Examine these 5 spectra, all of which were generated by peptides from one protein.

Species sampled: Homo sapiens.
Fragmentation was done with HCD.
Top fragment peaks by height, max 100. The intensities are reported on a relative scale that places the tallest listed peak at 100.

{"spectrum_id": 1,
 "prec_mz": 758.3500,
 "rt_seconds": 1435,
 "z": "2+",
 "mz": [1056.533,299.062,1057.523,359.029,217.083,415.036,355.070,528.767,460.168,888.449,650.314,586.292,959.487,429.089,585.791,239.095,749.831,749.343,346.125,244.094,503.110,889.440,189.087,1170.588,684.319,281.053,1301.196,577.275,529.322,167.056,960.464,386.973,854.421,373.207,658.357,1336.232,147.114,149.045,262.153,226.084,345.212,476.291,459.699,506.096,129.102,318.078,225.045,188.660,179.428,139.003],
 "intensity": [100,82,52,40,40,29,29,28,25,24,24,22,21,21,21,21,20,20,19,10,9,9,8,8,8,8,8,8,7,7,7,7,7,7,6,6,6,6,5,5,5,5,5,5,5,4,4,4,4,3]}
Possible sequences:
#1 SEENPATEERPEK 99%
Annotated peaks: 147.114 y1, 373.207 y3, 658.357 y5, 888.449 y7, 959.487 y8, 1056.533 y9, 528.767 y9++, 1170.588 y10, 585.791 y10++, 650.314 y11++, 217.083 b2, 346.125 b3, 460.168 b4, 129.102 y1-H2O, 577.275 y10-NH3++, 189.087 a2, 749.343 prec-H2O++, 749.831 prec-NH3++, 226.084 int EN-H2O, 244.094 int EN, 586.292 y10++ isotope

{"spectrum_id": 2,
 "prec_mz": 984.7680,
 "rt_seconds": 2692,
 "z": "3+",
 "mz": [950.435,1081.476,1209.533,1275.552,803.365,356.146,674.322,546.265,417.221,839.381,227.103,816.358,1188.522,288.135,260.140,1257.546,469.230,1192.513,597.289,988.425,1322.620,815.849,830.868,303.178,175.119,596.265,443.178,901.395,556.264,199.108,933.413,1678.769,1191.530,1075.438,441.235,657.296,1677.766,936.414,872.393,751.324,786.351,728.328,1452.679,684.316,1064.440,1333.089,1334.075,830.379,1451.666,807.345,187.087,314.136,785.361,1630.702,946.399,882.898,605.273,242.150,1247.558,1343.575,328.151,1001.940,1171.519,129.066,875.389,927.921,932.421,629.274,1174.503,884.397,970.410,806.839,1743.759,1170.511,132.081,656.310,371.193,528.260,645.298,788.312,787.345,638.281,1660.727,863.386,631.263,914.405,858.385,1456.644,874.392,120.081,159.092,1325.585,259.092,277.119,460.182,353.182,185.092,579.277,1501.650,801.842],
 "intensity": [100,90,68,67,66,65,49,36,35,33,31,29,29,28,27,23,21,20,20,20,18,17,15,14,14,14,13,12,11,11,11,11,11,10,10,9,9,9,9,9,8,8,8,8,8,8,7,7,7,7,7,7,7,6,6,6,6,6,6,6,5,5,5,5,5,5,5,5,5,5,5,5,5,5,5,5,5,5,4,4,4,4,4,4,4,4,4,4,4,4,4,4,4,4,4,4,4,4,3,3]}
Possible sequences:
#1 TWGDGKGEDELSPEEIQMFEQENQR 99%
Annotated peaks: 175.119 y1, 303.178 y2, 417.221 y3, 546.265 y4, 674.322 y5, 803.365 y6, 950.435 y7, 1081.476 y8, 1209.533 y9, 605.273 y9++, 1322.620 y10, 1451.666 y11, 1677.766 y13, 839.381 y13++, 882.898 y14++, 1333.089 y23++, 288.135 b2, 460.182 b4, 645.298 b6, 946.399 b9, 1075.438 b10, 1188.522 b11, 1275.552 b12, 638.281 b12++, 1501.650 b14, 751.324 b14++, 1630.702 b15, 815.849 b15++, 1743.759 b16, 872.393 b16++, 936.414 b17++, 1001.940 b18++, 1325.585 b23++, 528.260 y4-H2O, 656.310 y5-H2O, 657.296 y5-NH3, 785.361 y6-H2O, 932.421 y7-H2O, 933.413 y7-NH3, 1064.440 y8-NH3, 1191.530 y9-H2O, 1192.513 y9-NH3, 596.265 y9-H2O++, 1660.727 y13-NH3, 830.379 y13-H2O++, 830.868 y13-NH3++, 874.392 y14-NH3++, 684.316 b7-H2O, 1170.511 b11-H2O, 1257.546 b12-H2O, 629.274 b12-H2O++, 806.839 b15-H2O++, 807.345 b15-NH3++, 863.386 b16-H2O++, 260.140 a2, 1247.558 a12, 185.092 int SP, 199.108 int PE-CO, 227.103 int PE, 242.150 int IQ, 259.092 int EE, 277.119 int FE, 314.136 int SPE, 353.182 int EIQ-H2O, 356.146 int PEE, 371.193 int EIQ, 443.178 int SPEE, 469.230 int PEEI, 597.289 int PEEIQ, 728.328 int PEEIQM, 120.081 imm F, 159.092 imm W, 1171.519 b11-H2O isotope, 1452.679 y11 isotope, 1678.769 y13 isotope

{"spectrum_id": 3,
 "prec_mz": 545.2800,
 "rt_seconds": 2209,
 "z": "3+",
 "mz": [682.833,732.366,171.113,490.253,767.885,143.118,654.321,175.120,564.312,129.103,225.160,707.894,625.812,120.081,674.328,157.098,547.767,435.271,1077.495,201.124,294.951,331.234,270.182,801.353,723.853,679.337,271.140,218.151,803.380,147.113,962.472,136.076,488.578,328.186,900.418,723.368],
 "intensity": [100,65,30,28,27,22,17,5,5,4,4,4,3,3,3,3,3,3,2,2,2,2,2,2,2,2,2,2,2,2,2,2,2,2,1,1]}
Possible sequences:
#1 VAVGGGVDGSRDELFR 99%
Annotated peaks: 175.120 y1, 435.271 y3, 564.312 y4, 679.337 y5, 490.253 y8++, 547.767 y9++, 625.812 y11++, 654.321 y12++, 682.833 y13++, 732.366 y14++, 488.578 y14+++, 767.885 y15++, 171.113 b2, 270.182 b3, 962.472 y8-NH3, 1077.495 y9-NH3, 723.368 y14-H2O++, 723.853 y14-NH3++, 143.118 a2, 129.103 int VG-CO, 157.098 int VG, 271.140 int VGGG, 120.081 imm F

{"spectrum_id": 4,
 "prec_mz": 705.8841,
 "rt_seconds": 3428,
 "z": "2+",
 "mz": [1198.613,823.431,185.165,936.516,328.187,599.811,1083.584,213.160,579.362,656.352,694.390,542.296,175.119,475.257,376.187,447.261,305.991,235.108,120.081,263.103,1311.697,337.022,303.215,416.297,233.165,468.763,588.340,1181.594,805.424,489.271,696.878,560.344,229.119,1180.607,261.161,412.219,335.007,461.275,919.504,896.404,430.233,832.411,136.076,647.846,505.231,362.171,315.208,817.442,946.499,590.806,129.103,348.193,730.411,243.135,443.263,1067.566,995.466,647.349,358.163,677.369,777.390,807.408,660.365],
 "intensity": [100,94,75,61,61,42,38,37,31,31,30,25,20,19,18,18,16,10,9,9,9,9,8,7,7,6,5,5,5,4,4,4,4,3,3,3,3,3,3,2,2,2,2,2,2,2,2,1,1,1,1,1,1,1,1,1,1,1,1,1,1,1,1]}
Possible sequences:
#1 VLDFIEDYLKR 99%
Annotated peaks: 175.119 y1, 303.215 y2, 416.297 y3, 579.362 y4, 694.390 y5, 823.431 y6, 412.219 y6++, 936.516 y7, 468.763 y7++, 1083.584 y8, 542.296 y8++, 1198.613 y9, 599.811 y9++, 1311.697 y10, 656.352 y10++, 213.160 b2, 328.187 b3, 475.257 b4, 588.340 b5, 832.411 b7, 995.466 b8, 677.369 y5-NH3, 805.424 y6-H2O, 1180.607 y9-H2O, 1181.594 y9-NH3, 590.806 y9-H2O++, 647.349 y10-H2O++, 185.165 a2, 447.261 a4, 560.344 a5, 696.878 prec-H2O++, 229.119 int LD, 233.165 int FI-CO, 235.108 int DF-CO, 243.135 int IE, 261.161 int FI, 263.103 int DF, 358.163 int IED, 376.187 int LDF, 489.271 int LDFI, 505.231 int DFIE, 120.081 imm F, 136.076 imm Y, 647.846 y10-H2O++ isotope

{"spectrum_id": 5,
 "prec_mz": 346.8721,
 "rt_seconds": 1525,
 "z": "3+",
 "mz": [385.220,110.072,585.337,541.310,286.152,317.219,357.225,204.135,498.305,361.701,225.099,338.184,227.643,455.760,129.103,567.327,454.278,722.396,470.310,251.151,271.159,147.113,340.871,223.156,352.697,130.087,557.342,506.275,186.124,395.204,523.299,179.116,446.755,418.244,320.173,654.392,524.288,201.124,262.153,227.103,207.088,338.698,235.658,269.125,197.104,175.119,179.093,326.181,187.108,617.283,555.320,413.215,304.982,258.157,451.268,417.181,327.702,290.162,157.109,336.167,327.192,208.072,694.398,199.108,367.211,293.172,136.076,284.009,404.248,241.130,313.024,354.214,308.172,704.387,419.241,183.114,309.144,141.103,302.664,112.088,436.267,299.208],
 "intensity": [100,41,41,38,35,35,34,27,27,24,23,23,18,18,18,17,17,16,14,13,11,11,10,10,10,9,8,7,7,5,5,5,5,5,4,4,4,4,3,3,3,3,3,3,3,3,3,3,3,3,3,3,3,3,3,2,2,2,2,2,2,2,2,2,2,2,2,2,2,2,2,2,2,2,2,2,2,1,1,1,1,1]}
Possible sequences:
#1 REVISHIGK 99%
Annotated peaks: 147.113 y1, 204.135 y2, 317.219 y3, 454.278 y4, 227.643 y4++, 541.310 y5, 271.159 y5++, 654.392 y6, 327.702 y6++, 286.152 b2, 385.220 b3, 498.305 b4, 585.337 b5, 293.172 b5++, 722.396 b6, 361.701 b6++, 418.244 b7++, 446.755 b8++, 129.103 y1-H2O, 130.087 y1-NH3, 186.124 y2-H2O, 187.108 y2-NH3, 299.208 y3-H2O, 436.267 y4-H2O, 523.299 y5-H2O, 524.288 y5-NH3, 262.153 y5-H2O++, 269.125 b2-NH3, 367.211 b3-H2O, 567.327 b5-H2O, 704.387 b6-H2O, 352.697 b6-H2O++, 258.157 a2, 357.225 a3, 470.310 a4, 557.342 a5, 694.398 a6, 340.871 prec-H2O+++, 183.114 int IS-H2O, 197.104 int SH-CO, 201.124 int IS, 207.088 int SH-H2O, 223.156 int HI-CO, 225.099 int SH, 251.151 int HI, 308.172 int HIG, 320.173 int ISH-H2O, 338.184 int ISH, 395.204 int SHIG, 451.268 int ISHI, 110.072 imm H, 112.088 imm R-NH3

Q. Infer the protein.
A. Syntaxin-18 (STX18, Q9P2W9).

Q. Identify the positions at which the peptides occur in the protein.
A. VAVGGGVDGSRDELFR (25-40), REVISHIGK (54-62), VLDFIEDYLKR (134-144), SEENPATEERPEK (194-206), TWGDGKGEDELSPEEIQMFEQENQR (217-241).

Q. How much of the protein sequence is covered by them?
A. Sequence coverage: 74/335 residues, 22%.